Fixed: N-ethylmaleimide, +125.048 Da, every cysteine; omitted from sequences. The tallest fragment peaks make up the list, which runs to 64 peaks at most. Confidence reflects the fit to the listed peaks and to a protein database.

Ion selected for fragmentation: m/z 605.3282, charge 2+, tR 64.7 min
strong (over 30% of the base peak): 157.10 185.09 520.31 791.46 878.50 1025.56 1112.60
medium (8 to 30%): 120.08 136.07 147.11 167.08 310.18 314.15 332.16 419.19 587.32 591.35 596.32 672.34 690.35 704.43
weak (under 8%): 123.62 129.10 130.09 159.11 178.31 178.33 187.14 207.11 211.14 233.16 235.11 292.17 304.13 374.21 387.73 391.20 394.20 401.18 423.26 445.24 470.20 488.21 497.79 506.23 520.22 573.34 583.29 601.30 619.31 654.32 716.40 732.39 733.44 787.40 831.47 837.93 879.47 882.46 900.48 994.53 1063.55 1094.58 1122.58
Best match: PSFSSLAPLYK
Chance of being right: 0.99
Chemical formula: C58H88N12O16
Calculated mass: 1208.6441 Da
Precursor error: -1.9 ppm
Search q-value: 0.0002
Residues the ladder does not order: none
Matched peaks: 120.08 [imm F], 129.10 [y1-H2O], 130.09 [y1-NH3], 136.07 [imm Y], 147.11 [y1], 157.10 [a2], 167.08 [b2-H2O], 185.09 [b2], 207.11 [SF-CO internal], 211.14 [PL internal], 235.11 [SF internal], 292.17 [y2-H2O], 310.18 [y2], 314.15 [b3-H2O], 332.16 [b3], 374.21 [PLY internal], 387.73 [y7-NH3^2+], 391.20 [a4], 401.18 [b4-H2O], 419.19 [b4], 423.26 [y3], 488.21 [b5-H2O], 506.23 [b5], 520.31 [y4], 591.35 [y5], 596.32 [p-H2O^2+], 601.30 [b6-H2O], 619.31 [b6], 672.34 [b7-H2O], 690.35 [b7], 704.43 [y6], 787.40 [b8], 791.46 [y7], 878.50 [y8], 900.48 [b9], 1025.56 [y9], 1063.55 [b10], 1094.58 [y10-H2O], 1112.60 [y10]

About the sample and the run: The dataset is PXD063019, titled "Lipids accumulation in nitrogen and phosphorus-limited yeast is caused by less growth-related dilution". Organisms in this study: Yarrowia lipolytica and Rhodotorula toruloides. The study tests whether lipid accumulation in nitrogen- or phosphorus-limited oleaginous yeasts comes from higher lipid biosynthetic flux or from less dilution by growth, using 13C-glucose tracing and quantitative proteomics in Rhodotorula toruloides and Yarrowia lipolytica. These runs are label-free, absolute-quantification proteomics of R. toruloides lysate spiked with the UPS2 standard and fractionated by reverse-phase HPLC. Sample conditions: strain: IFO0880; material: cells; method: label-free data-dependent acquisition, Orbitrap Fusion Lumos. The sample was digested using trypsin. Fragmentation technique: HCD.